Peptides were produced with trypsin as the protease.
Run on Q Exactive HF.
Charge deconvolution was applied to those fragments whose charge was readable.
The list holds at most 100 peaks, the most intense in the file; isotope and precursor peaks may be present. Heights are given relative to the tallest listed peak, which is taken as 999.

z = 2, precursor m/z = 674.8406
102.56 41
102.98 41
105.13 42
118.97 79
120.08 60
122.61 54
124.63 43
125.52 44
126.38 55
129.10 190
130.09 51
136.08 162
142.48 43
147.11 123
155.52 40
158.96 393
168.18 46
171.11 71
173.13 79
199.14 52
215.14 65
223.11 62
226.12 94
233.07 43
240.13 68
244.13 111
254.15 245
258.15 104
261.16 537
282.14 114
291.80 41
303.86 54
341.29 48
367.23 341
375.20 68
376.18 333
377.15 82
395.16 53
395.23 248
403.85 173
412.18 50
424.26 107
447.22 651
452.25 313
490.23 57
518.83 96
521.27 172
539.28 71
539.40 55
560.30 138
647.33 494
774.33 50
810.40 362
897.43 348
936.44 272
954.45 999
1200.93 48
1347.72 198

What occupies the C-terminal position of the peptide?
K, lysine.

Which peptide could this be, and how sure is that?
[Gln->pyro-Glu]-QGILGSYSIADNK
Posterior probability: 0.99

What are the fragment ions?
y1-H2O+ at 129.10; y1-NH3+ at 130.09; imm(Y) at 136.08; y1+ at 147.11; internal-GI at 171.11; internal-LGS-H2O at 240.13; y2-NH3+ at 244.13; a3+ at 254.15; internal-LGS at 258.15; y2+ at 261.16; b3+ at 282.14; a4+ at 367.23; y3+ at 376.18; internal-GSYS at 395.16; b4+ at 395.23; a5+ at 424.26; y4+ at 447.22; b5+ at 452.25; b6-H2O+ at 521.27; b6+ at 539.28; y5+ at 560.30; y6+ at 647.33; y7+ at 810.40; y8+ at 897.43; y9-H2O+ at 936.44; y9+ at 954.45